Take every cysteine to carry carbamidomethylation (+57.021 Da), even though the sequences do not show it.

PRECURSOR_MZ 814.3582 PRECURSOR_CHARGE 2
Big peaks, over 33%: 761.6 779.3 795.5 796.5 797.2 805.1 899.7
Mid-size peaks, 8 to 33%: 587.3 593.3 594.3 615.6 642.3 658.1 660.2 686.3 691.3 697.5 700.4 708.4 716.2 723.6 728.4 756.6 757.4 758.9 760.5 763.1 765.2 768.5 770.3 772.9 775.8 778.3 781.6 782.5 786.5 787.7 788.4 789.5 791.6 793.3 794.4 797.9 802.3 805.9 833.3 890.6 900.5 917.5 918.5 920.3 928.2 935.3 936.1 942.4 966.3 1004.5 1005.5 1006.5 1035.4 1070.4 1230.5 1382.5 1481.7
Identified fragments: 593.3 (y5), 686.3 (b5), 691.3 (y6-NH3), 697.5 (y11 2+), 708.4 (y6), 778.3 (y7-NH3), 795.5 (y7), 805.1 (parent-H2O 2+), 833.3 (b6), 920.3 (b7), 942.4 (y8), 1035.4 (b8), 1070.4 (y9), 1230.5 (y10), 1382.5 (b11), 1481.7 (b12)
ID: SFYCQFSDPSYVK
Confidence: 99%
Mods: only the fixed ones | Calculated mass: 1626.7024 Da | Explained intensity: 28% | Measured neutral mass: 1626.702 Da

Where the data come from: Proteins were cut into peptides with trypsin. Tandem mass spectra were obtained by CID. Fragment tolerance: 0.5 m/z.